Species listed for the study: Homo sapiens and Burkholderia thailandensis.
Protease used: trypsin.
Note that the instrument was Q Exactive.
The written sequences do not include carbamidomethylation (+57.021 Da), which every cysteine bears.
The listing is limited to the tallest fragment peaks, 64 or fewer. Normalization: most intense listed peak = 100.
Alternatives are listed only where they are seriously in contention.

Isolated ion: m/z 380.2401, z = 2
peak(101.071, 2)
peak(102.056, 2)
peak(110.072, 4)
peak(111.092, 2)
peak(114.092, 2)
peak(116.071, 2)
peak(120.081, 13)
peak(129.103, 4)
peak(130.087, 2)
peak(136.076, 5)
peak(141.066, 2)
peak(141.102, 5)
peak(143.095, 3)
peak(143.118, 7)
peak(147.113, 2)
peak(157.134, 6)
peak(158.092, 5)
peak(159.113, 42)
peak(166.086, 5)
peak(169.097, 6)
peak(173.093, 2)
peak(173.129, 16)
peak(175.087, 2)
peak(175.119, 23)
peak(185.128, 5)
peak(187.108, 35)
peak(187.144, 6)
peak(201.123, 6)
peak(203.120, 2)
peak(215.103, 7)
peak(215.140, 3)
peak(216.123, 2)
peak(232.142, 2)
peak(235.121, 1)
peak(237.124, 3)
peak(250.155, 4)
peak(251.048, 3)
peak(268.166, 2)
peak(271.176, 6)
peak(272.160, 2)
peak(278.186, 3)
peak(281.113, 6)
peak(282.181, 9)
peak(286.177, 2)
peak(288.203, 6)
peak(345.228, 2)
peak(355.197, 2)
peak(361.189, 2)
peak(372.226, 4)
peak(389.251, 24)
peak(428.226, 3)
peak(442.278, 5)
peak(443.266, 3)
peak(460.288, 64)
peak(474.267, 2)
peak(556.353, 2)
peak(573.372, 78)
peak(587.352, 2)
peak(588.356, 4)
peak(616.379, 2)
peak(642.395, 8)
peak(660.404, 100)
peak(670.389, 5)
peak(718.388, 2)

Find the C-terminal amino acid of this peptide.
Arginine, written R.

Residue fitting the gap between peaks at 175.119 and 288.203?
The observed gap, 113.084, agrees with the residue mass of leucine or isoleucine (L/I), 113.084.

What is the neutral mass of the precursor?
Applying (m/z − 1.00728) × 2 yields 758.466 Da.

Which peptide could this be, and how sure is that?
VSLATLR
Posterior probability: 99%
Lower-ranked matches: none

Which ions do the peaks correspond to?
157.134 [internal LA-CO]; 158.092 [y1-NH3+]; 159.113 [a2+]; 169.097 [b2-H2O+]; 173.093 [internal AT]; 173.129 [internal SL-CO]; 175.119 [y1+]; 185.128 [internal LA]; 187.108 [b2+]; 187.144 [internal TL-CO]; 201.123 [internal SL]; 215.140 [internal TL]; 268.166 [internal LAT-H2O]; 271.176 [y2-NH3+]; 272.160 [internal SLA]; 278.186 [y5-H2O++]; 282.181 [b3-H2O+]; 286.177 [internal LAT]; 288.203 [y2+]; 372.226 [y3-NH3+]; 389.251 [y3+]; 442.278 [y4-H2O+]; 443.266 [y4-NH3+]; 460.288 [y4+]; 573.372 [y5+]; 642.395 [y6-H2O+]; 660.404 [y6+]

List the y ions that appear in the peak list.
y1, y2, y3, y4, y5 and y6.